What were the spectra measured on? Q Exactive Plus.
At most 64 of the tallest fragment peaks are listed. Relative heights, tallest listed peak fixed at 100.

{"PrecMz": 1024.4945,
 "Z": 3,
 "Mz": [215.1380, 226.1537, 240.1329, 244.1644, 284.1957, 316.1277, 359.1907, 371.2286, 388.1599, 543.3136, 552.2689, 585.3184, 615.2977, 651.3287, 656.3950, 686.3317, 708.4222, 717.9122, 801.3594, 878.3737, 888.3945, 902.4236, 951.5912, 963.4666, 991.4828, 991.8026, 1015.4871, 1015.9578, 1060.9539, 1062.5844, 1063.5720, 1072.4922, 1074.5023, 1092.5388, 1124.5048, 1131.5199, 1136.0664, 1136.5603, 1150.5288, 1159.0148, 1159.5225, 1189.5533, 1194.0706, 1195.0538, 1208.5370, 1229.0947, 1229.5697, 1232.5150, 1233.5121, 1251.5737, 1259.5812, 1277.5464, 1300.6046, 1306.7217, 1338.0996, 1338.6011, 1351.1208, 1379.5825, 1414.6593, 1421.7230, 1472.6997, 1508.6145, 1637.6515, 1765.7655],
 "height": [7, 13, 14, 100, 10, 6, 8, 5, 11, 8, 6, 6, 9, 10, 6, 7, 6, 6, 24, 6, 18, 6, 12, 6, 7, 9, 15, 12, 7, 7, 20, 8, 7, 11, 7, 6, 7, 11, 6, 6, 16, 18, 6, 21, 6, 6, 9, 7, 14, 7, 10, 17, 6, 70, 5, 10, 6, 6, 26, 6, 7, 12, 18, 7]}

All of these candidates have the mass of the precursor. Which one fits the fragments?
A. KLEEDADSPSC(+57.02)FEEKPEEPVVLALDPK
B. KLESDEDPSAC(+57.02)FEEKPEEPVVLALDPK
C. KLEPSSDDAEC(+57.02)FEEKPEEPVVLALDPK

A, KLEEDADSPSC(+57.02)FEEKPEEPVVLALDPK.

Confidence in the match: confident, 99%
Fragment matches: 226.1537 is y_2-18 | 244.1644 is y_2 | 284.1957 is internal VLA | 359.1907 is y_3 | 371.2286 is b_3 | 543.3136 is y_5 | 552.2689 is internal PEEPV | 615.2977 is b_5 | 651.3287 is internal PEEPVV | 656.3950 is y_6 | 686.3317 is b_6 | 717.9122 is y_13^2 | 801.3594 is b_7 | 888.3945 is b_8 | 951.5912 is y_9 | 991.4828 is y_17-18^2 | 1060.9539 is b_18^2 | 1072.4922 is b_10 | 1092.5388 is y_19^2 | 1136.0664 is y_20^2 | 1136.5603 is y_20^2+i | 1159.0148 is b_20^2 | 1159.5225 is b_20^2+i | 1208.5370 is b_21^2 | 1229.0947 is y_22^2 | 1232.5150 is b_11 | 1300.6046 is b_23^2 | 1306.7217 is y_12 | 1351.1208 is y_24^2 | 1379.5825 is b_12 | 1414.6593 is b_25^2 | 1508.6145 is b_13 | 1637.6515 is b_14 | 1765.7655 is b_15